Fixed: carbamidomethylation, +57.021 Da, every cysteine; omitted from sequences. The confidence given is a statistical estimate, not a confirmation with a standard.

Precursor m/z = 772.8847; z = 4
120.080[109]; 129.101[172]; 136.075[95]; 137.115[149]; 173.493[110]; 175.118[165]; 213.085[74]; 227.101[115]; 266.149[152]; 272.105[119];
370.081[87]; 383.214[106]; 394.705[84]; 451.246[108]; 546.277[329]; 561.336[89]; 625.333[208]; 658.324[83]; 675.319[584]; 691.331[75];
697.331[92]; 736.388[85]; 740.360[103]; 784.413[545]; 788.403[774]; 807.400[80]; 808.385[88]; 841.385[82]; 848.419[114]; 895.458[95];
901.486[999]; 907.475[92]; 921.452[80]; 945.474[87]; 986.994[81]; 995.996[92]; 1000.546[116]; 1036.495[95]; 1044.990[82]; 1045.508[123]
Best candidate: not identified
Measured neutral mass: 3087.510 Da

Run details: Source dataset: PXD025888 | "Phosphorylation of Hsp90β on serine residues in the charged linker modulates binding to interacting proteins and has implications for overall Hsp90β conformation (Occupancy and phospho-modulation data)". Material from Homo sapiens was analysed. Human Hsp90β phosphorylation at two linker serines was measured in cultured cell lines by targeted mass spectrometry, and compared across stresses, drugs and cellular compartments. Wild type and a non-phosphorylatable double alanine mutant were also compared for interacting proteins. The instrument used was Orbitrap Fusion.